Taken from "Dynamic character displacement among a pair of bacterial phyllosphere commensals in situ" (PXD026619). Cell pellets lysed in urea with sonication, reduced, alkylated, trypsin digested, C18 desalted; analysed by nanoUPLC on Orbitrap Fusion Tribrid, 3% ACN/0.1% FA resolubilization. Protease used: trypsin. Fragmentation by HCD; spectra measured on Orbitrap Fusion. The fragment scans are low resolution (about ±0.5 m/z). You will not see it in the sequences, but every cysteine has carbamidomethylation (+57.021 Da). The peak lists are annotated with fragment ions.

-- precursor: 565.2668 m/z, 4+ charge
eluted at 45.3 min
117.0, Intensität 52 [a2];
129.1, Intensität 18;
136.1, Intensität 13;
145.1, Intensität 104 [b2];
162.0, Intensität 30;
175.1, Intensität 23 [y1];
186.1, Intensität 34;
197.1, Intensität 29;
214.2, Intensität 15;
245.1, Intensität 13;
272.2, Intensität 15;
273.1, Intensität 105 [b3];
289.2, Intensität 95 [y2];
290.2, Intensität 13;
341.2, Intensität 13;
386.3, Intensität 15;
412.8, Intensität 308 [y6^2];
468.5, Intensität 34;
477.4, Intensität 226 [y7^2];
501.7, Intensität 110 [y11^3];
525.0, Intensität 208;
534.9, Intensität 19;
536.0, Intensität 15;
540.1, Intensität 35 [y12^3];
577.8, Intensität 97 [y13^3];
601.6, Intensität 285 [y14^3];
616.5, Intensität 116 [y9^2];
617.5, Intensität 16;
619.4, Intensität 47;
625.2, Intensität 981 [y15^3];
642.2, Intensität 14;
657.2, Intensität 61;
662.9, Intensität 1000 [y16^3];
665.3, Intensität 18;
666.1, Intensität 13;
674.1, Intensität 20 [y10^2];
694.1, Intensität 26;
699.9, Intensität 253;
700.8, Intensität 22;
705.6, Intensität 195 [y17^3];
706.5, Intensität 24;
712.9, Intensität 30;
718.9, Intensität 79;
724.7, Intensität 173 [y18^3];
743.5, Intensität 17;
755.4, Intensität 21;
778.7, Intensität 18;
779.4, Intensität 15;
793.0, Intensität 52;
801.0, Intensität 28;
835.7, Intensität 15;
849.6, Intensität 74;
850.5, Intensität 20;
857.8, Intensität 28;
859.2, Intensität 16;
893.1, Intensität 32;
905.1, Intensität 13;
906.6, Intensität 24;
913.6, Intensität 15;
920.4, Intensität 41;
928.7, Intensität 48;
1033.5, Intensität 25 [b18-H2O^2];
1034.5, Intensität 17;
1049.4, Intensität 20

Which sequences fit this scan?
{"SGQIAALDRDYDEYRSENR": "99%"}

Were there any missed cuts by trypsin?
It contains 2, located after R9 and R15.

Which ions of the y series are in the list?
y1, y2, y6, y7, y9, y10, y11, y12, y13, y14, y15, y16, y17 and y18.

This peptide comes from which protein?
DUF2171 domain-containing protein (N4G62_07690, A0ABU5LPN5, Sphingomonas sanguinis), residues 239 to 257; it is shared, with other genes numbering 4.